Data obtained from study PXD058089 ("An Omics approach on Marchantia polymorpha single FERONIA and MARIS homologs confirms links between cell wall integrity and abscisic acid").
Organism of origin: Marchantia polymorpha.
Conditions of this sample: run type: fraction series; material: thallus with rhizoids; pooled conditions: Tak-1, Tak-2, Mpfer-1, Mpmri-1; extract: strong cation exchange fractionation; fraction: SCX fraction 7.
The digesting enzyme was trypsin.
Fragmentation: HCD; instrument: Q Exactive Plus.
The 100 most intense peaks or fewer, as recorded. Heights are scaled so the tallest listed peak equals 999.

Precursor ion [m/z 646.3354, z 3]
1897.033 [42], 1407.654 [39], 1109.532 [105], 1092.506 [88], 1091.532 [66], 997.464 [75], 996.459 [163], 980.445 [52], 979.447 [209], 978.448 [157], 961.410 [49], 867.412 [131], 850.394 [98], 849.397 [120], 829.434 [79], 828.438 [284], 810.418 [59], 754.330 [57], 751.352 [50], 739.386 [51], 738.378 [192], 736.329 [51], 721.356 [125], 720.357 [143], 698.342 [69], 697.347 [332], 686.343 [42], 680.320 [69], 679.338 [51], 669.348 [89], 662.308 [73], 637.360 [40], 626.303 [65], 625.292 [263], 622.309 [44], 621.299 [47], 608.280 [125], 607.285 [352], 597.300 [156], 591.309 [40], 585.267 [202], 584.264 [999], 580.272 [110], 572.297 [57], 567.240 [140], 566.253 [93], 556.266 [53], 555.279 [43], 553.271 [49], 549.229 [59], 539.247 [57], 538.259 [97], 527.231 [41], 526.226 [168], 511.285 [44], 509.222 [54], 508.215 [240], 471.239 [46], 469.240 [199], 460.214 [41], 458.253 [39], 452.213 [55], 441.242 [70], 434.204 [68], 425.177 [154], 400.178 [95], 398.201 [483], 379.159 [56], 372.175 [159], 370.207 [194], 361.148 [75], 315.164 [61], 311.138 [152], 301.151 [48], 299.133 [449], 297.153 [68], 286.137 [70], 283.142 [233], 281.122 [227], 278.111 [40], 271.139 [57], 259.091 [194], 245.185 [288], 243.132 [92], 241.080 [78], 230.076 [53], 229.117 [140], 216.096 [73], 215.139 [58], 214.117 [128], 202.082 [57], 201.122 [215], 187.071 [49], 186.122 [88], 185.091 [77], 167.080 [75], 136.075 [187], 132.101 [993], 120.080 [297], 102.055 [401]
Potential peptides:
1. FYNTVIEELPSNVADLL (very high, 99%)
Share of listed intensity explained: 70% | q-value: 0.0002 | Stretches of unproven order: F1-Y2, P10-N12, V13-D15
Assignments: y1 at 132.101 | y2 at 245.185 | y8 at 828.438 | b2 at 311.138 | b3 at 425.177 | b4 at 526.226 | b5 at 625.292 | b6 at 738.378 | b7 at 867.412 | b8 at 996.459 | b9 at 1109.532 | b12 at 1407.654 | y8-18 at 810.418 | b4-18 at 508.215 | b5-18 at 607.285 | b6-18 at 720.357 | b7-18 at 849.397 | b8-18 at 978.448 | b8-17 at 979.447 | b9-18 at 1091.532 | b9-17 at 1092.506 | a2 at 283.142 | a5 at 597.300 | internal PSN-18 at 281.122 | internal VAD at 286.137 | internal NTV-18 at 297.153 | internal PSN at 299.133 | internal SNV at 301.151 | internal NTV at 315.164 | internal YNT-18 at 361.148 | internal IEE at 372.175 | internal YNT at 379.159 | internal PSNV at 398.201 | internal NVAD at 400.178 | internal PSNVA at 469.240 | internal VIEE at 471.239 | internal PSNVAD at 584.264 | E immonium at 102.055 | F immonium at 120.080 | Y immonium at 136.075 | b4-18 isotope at 509.222 | b4 isotope at 527.231 | internal PSNVAD isotope at 585.267 | b6-18 isotope at 721.356 | b6 isotope at 739.386 | y8 isotope at 829.434 | b7-18 isotope at 850.394 | b8-17 isotope at 980.445 | b8 isotope at 997.464